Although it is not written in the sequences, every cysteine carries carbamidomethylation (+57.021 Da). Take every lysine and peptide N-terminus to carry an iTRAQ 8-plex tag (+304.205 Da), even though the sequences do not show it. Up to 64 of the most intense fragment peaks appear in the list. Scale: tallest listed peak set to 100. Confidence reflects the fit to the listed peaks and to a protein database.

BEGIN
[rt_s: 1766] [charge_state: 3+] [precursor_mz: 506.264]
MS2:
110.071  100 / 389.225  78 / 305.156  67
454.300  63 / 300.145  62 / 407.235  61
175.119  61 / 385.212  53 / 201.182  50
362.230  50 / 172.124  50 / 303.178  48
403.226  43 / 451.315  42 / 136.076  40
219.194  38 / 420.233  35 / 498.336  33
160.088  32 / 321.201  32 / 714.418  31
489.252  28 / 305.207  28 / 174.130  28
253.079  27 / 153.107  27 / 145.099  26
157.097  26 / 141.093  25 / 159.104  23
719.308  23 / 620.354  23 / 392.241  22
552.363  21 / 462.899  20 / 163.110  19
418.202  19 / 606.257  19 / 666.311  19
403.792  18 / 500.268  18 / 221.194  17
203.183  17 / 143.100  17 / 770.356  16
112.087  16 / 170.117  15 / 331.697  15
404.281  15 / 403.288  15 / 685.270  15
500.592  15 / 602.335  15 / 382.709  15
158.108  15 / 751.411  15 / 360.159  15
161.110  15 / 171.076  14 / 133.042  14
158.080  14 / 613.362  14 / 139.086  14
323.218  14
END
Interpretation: SNCHTDIPRL
Conf.: toss-up
Alternatives: none
Observed mass: 1515.770 Da
Annotated peaks:
imm. H	110.071
y4+	498.336
y6+	714.418
b2-NH3+	489.252
b1+	392.241
b3+	666.311
imm. R-NH3	112.087
parent-NH3+++	500.592
imm. C(cam)	133.042
y5+	613.362

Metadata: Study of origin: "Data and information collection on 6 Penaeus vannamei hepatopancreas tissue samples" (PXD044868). In terms of species, the sample is from Penaeus vannamei. Sample conditions: material: hepatopancreas; treatment: white spot syndrome virus infection; time: 12 h post infection. For digestion, trypsin was used. The instrument in this experiment was Q Exactive HF.